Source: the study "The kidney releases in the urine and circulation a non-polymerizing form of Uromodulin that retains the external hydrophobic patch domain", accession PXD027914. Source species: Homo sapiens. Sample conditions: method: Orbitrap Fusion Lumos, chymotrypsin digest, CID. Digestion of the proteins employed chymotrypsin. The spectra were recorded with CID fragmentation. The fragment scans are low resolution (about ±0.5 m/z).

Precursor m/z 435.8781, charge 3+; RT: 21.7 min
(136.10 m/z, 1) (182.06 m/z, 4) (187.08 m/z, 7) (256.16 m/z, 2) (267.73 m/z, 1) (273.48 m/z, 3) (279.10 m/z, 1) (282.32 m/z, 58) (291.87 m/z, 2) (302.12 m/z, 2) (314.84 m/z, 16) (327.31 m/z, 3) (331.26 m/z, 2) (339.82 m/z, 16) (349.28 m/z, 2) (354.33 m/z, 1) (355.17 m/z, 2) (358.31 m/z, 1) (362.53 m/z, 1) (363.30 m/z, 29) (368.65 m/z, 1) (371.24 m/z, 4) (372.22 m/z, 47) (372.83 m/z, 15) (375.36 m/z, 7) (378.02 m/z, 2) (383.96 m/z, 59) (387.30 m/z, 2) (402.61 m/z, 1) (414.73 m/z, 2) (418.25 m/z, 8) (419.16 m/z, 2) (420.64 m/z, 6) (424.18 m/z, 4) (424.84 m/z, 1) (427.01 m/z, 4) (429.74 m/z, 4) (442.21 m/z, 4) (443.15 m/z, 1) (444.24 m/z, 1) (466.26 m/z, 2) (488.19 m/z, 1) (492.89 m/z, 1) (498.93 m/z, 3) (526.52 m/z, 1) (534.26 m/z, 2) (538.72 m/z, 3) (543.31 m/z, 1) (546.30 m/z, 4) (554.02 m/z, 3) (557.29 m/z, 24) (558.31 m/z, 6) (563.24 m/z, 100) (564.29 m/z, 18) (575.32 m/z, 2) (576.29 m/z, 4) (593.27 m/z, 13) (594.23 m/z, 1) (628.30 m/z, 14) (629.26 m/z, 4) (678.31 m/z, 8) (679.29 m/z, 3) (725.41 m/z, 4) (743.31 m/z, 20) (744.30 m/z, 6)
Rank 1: RVDADADPRQY - secure
PTMs: none; Chemical formula: C54H84N18O20; Calculated mass: 1304.6109 Da; Error: +1.2 ppm; Bond coverage: 8 of 10; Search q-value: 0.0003; Precursor neutral mass: 1304.612 Da; Peptide ends: one end was not made by the enzyme; Order not fixed by the main ion series: R1-D3
Interpreted peaks:
182.06  y1+
466.26  y3+
563.24  y4+
282.32  y4++
678.31  y5+
339.82  y5++
375.36  y6++
371.24  b3+
442.21  b4+
557.29  b5+
628.30  b6+
314.84  b6++
743.31  b7+
372.22  b7++
420.64  b8++
498.93  b9++
546.30  y4-NH3+
363.30  b7-H2O++
443.15  b4+ M+1
558.31  b5+ M+1
564.29  y4+ M+1
629.26  b6+ M+1
679.29  y5+ M+1
744.30  b7+ M+1